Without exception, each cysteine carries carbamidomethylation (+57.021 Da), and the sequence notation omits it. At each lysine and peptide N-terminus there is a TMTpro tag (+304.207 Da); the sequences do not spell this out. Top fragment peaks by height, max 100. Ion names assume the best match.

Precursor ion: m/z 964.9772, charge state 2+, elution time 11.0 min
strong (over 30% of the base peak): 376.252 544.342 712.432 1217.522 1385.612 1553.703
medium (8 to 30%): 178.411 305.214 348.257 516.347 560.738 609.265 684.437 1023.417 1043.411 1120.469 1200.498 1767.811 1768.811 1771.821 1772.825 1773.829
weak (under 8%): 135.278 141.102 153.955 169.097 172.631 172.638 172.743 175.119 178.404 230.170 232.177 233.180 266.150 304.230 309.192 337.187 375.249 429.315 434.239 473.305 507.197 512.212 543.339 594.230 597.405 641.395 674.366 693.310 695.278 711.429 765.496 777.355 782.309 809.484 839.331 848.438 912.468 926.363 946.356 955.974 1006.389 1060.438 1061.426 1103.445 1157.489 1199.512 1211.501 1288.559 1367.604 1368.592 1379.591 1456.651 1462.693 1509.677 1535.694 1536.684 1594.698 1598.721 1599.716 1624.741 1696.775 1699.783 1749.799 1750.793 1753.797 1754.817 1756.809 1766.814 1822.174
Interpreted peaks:
376.252	b1
1553.703	y16
1217.522	y12
1385.612	y14
544.342	b3
712.432	b5
609.265	y12(2+)
348.257	a1
1120.469	y11
1200.498	y12-NH3
305.214	tag ion
684.437	a5
560.738	y11(2+)
516.347	a3
1023.417	y10
175.119	y1
1456.651	y15
1288.559	y13
1536.684	y16-NH3
1535.694	y16-H2O
337.187	internal-PAPA
1199.512	y12-H2O
955.974	p-H2O(2+)
169.097	internal-PA
1103.445	y11-NH3
839.331	y8
777.355	y16(2+)
473.305	b2
266.150	internal-PAP
693.310	y14(2+)
1368.592	y14-NH3
1367.604	y14-H2O
141.102	internal-PA-CO
594.230	y5
512.212	y10(2+)
641.395	b4
782.309	y7
809.484	b6
926.363	y9
695.278	y6
507.197	y4
1006.389	y10-NH3
434.239	internal-PAPAP
Ranking:
#1 APAPAPPPSGSTSCGDR - 99%
Modified residues: only the fixed ones
Elemental formula: C74[13C]7H130N22[15N]2O28S
Theoretical neutral mass: 1927.9383 Da
Error: +0.8 ppm
Explained intensity: 75%
Backbone bonds with an ion: 14 of 16
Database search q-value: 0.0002
Protein: Splicing factor, arginine/serine-rich 19 (SCAF1, Q9H7N4)
Residues: 662-678
Organism: Homo sapiens
Order taken from the database: C14-D16

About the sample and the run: Taxon: Homo sapiens. Sample details: strain: HCT116; material: cell lysate; extract: soluble fraction after 48-58 °C heat gradient; multiplexed treatments: water control, O-acetyl-ADP-ribose, ADP-ribose, nicotinamide, NAD, AMP (1 mM each). Digestion: trypsin. Precursors were fragmented using HCD; instrument: Orbitrap Fusion Lumos.